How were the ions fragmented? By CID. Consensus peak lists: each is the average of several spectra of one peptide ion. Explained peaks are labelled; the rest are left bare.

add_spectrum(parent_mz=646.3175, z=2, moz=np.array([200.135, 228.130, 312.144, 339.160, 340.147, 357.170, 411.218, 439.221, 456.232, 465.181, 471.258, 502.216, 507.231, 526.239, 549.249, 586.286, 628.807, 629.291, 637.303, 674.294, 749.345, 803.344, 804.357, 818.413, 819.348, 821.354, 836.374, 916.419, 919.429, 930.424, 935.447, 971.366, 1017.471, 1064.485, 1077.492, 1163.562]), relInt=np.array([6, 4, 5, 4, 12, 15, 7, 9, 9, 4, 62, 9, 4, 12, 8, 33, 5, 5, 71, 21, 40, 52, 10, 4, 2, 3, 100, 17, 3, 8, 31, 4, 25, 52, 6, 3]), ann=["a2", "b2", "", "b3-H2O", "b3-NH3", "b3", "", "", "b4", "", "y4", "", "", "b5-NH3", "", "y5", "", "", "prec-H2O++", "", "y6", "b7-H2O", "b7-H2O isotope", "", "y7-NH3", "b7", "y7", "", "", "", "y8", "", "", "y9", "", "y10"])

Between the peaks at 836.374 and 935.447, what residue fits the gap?
A difference of 99.073 is observed; it matches valine (V), residue mass 99.068.

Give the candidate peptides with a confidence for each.
#1 QVEVSYDPQAR: almost certain, 99%

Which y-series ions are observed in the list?
y4, y5, y6, y7, y8, y9 and y10.

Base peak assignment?
That peak, m/z 836.374, is y7: the last 7 residues (SYDPQAR), charge 1+.